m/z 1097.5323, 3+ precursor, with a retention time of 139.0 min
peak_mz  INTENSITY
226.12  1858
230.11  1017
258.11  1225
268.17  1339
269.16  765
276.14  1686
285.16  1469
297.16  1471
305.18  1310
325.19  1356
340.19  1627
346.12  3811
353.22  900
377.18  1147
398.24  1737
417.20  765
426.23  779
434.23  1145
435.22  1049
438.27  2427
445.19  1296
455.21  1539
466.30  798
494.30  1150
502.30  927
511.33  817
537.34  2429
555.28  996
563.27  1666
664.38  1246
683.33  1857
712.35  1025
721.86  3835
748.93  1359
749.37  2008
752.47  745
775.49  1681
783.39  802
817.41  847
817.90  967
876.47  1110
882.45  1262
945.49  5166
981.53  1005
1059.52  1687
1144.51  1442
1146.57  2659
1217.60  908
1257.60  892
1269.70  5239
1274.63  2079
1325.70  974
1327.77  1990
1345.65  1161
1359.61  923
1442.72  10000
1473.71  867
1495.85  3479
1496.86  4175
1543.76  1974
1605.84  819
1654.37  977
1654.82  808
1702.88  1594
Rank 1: SQPLEDLDGFQELFQTPAGASNPVSVEESAK, high
Theoretical neutral mass: 3289.5626 Da
Error: +3.8 ppm
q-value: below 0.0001
From protein: Proliferation marker protein Ki-67 (Mki67, E9PVX6)
Explained peaks:
ion	m/z
y3	305.18
y4	434.23
y5	563.27
y7	749.37
y9	945.49
y10	1059.52
y11	1146.57
y12	1217.60
y13	1274.63
y14	1345.65
y15	1442.72
y15++	721.86
y16	1543.76
b4	426.23
b5	555.28
b7	783.39
b12	1359.61
y4-NH3	417.20
y13-NH3	1257.60
a3	285.16
a4	398.24
internal-PAG	226.12
internal-PAGA	297.16
internal-PLE	340.19
internal-EES	346.12
internal-FQT	377.18
internal-SVEE	445.19
internal-PLED	455.21
internal-PLEDLD	683.33

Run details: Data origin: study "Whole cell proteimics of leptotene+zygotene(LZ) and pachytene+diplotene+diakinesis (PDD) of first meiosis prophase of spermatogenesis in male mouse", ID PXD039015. Source organism: Mus musculus. The peptides result from digestion with trypsin. Fragmentation: HCD; instrument: Q Exactive Plus.